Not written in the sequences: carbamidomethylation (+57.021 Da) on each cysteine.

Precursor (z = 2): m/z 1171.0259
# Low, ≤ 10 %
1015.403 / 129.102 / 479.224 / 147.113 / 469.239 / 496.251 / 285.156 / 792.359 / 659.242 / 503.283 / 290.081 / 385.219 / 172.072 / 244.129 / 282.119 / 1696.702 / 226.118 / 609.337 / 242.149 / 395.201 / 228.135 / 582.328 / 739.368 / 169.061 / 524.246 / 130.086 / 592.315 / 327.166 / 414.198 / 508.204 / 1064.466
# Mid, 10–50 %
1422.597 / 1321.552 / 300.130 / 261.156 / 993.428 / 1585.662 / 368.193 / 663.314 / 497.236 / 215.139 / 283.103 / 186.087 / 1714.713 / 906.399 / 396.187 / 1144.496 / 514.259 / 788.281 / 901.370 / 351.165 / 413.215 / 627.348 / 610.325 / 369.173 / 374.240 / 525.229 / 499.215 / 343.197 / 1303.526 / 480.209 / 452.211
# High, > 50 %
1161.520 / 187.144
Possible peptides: {"TIQGNIEYTCPASNECEINK": "confident, 99%"}
PTMs: only the fixed ones | Chemical formula: C96H153N27O37S2 | Calculated mass: 2340.0362 Da | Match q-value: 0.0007
Peak annotations: 129.102 (y1-18); 130.086 (y1-17); 147.113 (y1); 172.072 (internal-GN); 186.087 (internal-QG); 187.144 (a2); 215.139 (b2); 228.135 (internal-NI); 242.149 (internal-IQ); 244.129 (y2-17); 261.156 (y2); 285.156 (internal-GNI); 290.081 (internal-EC); 300.130 (internal-QGN); 343.197 (b3); 374.240 (y3); 413.215 (internal-IQGN); 414.198 (internal-GNIE); 496.251 (b5-18); 497.236 (b5-17); 499.215 (internal-PASNE); 503.283 (y4); 514.259 (b5); 609.337 (b6-18); 610.325 (b6-17); 627.348 (b6); 659.242 (internal-PASNEC); 663.314 (y5); 739.368 (b7-17); 792.359 (y6); 906.399 (y7); 993.428 (y8); 1064.466 (y9); 1144.496 (y10-17); 1161.520 (y10); 1321.552 (y11); 1422.597 (y12); 1585.662 (y13); 1696.702 (y14-18); 1714.713 (y14)

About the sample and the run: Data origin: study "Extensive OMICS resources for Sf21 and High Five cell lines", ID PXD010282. Organisms in this study: Spodoptera frugiperda and Trichoplusia ni. Experimental condition: strain: Sf21; material: cells; extract: tryptic peptides, high pH reversed-phase prefractionated; method: MaxQuant Andromeda peak list, HCD FTMS. Enzyme used for proteolysis: trypsin. Peaks come from MaxQuant's processed lists, in which most multiply charged fragments are given as 1+.